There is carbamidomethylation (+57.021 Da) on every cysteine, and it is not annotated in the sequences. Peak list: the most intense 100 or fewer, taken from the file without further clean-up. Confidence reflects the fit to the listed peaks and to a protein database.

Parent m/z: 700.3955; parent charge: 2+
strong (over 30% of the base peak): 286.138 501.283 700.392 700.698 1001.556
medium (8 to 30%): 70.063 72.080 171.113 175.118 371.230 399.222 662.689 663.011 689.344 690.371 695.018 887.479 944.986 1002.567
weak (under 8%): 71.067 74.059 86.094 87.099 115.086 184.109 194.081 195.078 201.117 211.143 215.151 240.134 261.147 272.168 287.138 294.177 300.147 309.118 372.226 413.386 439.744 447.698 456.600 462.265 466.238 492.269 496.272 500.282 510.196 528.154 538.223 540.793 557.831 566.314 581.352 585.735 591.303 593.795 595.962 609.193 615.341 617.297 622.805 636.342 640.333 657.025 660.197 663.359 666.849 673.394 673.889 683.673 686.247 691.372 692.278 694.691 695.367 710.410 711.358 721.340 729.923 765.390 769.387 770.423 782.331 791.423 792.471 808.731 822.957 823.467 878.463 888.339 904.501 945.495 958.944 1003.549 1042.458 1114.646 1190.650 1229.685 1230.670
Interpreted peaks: 286.138 = b3+; 1001.556 = y9+; 501.283 = y9++; 700.392 = p++; 399.222 = b4+; 1002.567 = y9+ isotope; 371.230 = a4+; 72.080 = V immonium; 70.063 = P immonium; 171.113 = b2+; 887.479 = y8-NH3+; 690.371 = y6+; 175.118 = y1+; 791.423 = y7+; 904.501 = y8+; 557.831 = y10++; 591.303 = y5+; 1229.685 = y11+; 462.265 = y4+; 211.143 = internal-LP; 74.059 = T immonium; 496.272 = b5+; 86.094 = L/I immonium; 615.341 = y11++; 492.269 = y9-H2O++; 1114.646 = y10+; 691.372 = y6+ isotope; 71.067 = P immonium isotope; 710.410 = b7+
Assignment: VADLPLTVESVTR [99%]
PTMs: none
Monoisotopic mass: 1398.7718 Da
Mass error: +3.3 ppm
Explained intensity: 52%
Bond coverage: 9 of 12
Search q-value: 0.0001
Protein match: Enolase (HFX_2343, I3R720)
Precursor neutral mass: 1398.776 Da
Likely interfering peptide: NPDEGELRPTLIEAVQYR, charge 3, m/z 700.70; its peaks: 466.238 = y3+; 636.342 = y5+; 765.390 = y6+; 878.463 = y7+

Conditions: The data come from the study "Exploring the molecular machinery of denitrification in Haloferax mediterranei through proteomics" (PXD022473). Species: Haloferax mediterranei ATCC 33500. Protease for the digest: trypsin. MS2 fragmentation method: CID.